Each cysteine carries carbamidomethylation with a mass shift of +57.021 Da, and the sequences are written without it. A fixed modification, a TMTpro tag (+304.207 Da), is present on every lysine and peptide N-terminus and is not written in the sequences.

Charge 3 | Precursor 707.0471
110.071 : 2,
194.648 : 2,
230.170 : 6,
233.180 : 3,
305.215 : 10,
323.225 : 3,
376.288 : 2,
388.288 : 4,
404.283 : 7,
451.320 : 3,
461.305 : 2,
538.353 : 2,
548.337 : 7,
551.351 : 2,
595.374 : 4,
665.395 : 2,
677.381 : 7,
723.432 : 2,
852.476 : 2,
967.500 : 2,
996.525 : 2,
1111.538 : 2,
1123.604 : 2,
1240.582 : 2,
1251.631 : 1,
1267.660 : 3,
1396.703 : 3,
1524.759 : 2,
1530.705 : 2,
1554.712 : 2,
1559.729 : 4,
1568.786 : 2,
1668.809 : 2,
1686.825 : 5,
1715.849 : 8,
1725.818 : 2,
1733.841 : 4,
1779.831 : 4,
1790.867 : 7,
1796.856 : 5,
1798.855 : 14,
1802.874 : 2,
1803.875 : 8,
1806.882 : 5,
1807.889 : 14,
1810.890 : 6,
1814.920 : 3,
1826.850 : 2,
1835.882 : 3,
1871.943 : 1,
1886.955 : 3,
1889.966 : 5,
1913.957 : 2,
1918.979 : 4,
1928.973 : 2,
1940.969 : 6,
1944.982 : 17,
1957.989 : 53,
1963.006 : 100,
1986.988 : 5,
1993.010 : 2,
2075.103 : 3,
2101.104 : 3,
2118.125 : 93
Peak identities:
| m/z | ion |
|---|---|
| 451.32 | y1+ |
| 538.35 | y2+ |
| 595.37 | y3+ |
| 723.43 | y4+ |
| 852.48 | y5+ |
| 967.50 | y6+ |
| 1123.60 | y7+ |
| 1568.79 | y11+ |
| 1715.85 | y12+ |
| 404.28 | b1+ |
| 551.35 | b2+ |
| 665.40 | b3+ |
| 996.53 | b6+ |
| 1267.66 | b8+ |
| 1396.70 | b9+ |
| 1524.76 | b10+ |
| 1668.81 | b12+ |
| 376.29 | a1+ |
| 305.22 | intact tag |
Top candidate: VFNTTERDEQGSK (90%)
PTMs: only the fixed ones | Calculated monoisotopic mass: 2118.1202 Da | Precursor mass error: -0.4 ppm | Matched intensity: 12% | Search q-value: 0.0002 | Protein match: Inositol 1,4,5-trisphosphate-gated calcium channel ITPR2 (Itpr2, P29995) | Protein positions: 2180-2192 | Species: Rattus norvegicus | Precursor neutral mass: 2118.119 Da

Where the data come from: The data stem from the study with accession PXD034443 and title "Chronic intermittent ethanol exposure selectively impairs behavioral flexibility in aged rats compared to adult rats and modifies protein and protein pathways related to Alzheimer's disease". The specimen is from Rattus norvegicus. Experimental condition: material: hippocampus; time: young adult (8 weeks old at start); tmt mix: ethanol gavage and water gavage rats; fraction: 2. The digesting enzyme was trypsin. Tandem mass spectra were obtained on Q Exactive HF.